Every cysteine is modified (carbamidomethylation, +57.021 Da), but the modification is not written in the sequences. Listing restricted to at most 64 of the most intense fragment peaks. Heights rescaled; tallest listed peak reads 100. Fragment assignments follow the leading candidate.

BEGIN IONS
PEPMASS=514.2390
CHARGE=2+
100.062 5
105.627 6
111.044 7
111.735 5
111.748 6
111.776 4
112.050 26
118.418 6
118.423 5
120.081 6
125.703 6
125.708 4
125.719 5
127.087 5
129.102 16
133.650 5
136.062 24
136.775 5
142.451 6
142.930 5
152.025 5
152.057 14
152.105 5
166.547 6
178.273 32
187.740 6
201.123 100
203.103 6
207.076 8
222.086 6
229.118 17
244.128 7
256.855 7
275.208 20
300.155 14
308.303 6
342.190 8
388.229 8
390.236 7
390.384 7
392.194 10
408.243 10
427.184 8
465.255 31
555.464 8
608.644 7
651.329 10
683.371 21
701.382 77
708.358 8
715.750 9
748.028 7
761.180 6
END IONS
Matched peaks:
  201.12 a2
  701.38 y6-98
  465.26 p-98^2
  275.21 y2
  229.12 b2
  129.10 y1-18
  392.19 b7-98^2
  427.18 b4-98
  390.24 y3
  244.13 int(DK)
Shortlist:
* DIES[Phospho]LDKK 99%
Chemical formula: C40H71N10O19P
Calculated monoisotopic mass: 1026.4635 Da
Backbone bonds with an ion: 3 of 7
Order not fixed by the main ion series: D1-I2, E3-L5

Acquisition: The study covers Saccharomyces cerevisiae and Homo sapiens. The study asks how TORC1 controls dormant ribosomes held by the preservation factor Stm1 under rapamycin or nitrogen starvation, and whether TORC1 phosphorylates Stm1 on re-feeding; the mammalian ortholog SERBP1 is also studied. Sample conditions: extract: phosphopeptides (Fe(III)-IMAC enrichment). Acquired on Orbitrap Fusion Lumos.